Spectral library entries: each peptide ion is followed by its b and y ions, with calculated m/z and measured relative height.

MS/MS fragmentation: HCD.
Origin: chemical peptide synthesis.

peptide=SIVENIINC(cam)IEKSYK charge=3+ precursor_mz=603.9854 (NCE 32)
147.113 80 y1
201.123 639 b2
300.192 70 b3
310.176 50 y2
397.208 110 y3
429.234 20 b4
464.234 30 y7++
521.255 80 y8++
525.303 100 y4
577.797 230 y9++
634.339 140 y10++
654.346 110 y5
691.361 430 y11++
755.882 519 y12++
767.430 80 y6
805.416 999 y13++
927.460 140 y7
1041.503 460 y8
1043.519 30 b9
1154.587 380 y9
1156.603 30 b10
1267.672 50 y10
1381.714 40 y11

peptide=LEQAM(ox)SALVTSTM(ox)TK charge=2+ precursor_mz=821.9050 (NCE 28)
147.113 40 y1
243.134 360 b2
248.160 90 y2
371.193 599 b3
395.196 140 y3
442.230 290 b4
496.244 160 y4
583.276 370 y5
589.265 140 b5
636.812 20 y12++
676.297 50 b6
684.323 999 y6
700.842 160 y13++
747.334 140 b7
765.363 60 y14++
783.392 639 y7
860.418 90 b8
896.476 529 y8
959.487 70 b9
967.513 300 y9
1054.545 549 y10
1060.534 20 b10
1201.580 320 y11
1272.617 290 y12
1400.676 50 y13

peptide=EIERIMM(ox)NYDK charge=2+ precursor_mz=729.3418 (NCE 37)
147.113 859 y1
243.134 140 b2
262.140 999 y2
425.203 320 y3
460.222 20 b7++
528.278 350 b4
539.246 150 y4
641.362 220 b5
772.402 430 b6
817.322 30 y6
919.438 200 b7
1033.480 320 b8
1196.544 40 b9
1311.571 100 b10

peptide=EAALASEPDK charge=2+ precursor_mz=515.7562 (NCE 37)
147.113 110 y1
201.087 190 b2
262.140 110 y2
272.124 120 b3
359.193 999 y3
488.235 40 y4
575.267 270 y5
646.304 549 y6
759.388 140 y7
830.425 100 y8
901.463 10 y9

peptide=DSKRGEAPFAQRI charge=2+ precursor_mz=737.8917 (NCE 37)
132.102 20 y1
203.066 20 b2
288.203 50 y2
331.161 10 b3
416.262 40 y3
421.212 60 b8++
487.262 70 b4
494.746 70 b9++
530.265 50 b10++
544.284 20 b5
572.815 80 y10++
594.294 60 b11++
634.367 30 y5
636.862 70 y11++
672.344 300 b12++
673.326 290 b6
680.378 999 y12++
731.420 330 y6
744.363 180 b7
802.457 310 y7
841.416 20 b8
931.500 50 y8
988.521 460 y9
1059.522 140 b10
1187.580 50 b11

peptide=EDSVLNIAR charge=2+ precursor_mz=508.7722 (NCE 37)
175.119 200 y1
245.077 90 b2
246.156 150 y2
332.109 60 b3
359.240 130 y3
473.283 529 y4
586.367 999 y5
685.436 150 y6
772.468 300 y7
887.495 70 y8

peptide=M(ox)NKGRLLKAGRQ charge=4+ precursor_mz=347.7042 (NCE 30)
147.076 80 y1
216.122 100 y4++
262.086 30 b2
280.169 60 y5++
302.155 60 b5++
303.178 210 y2
333.545 290 y9+++
343.539 10 b9+++
358.697 60 b6++
360.199 719 y3
376.244 150 y10+++
393.253 50 y7++
414.258 160 y11+++
415.239 70 b7++
431.236 999 y4
471.304 20 y8++
479.287 30 b8++
499.815 350 y9++
559.331 140 y5
563.862 80 y10++
672.415 20 y6
716.387 10 b6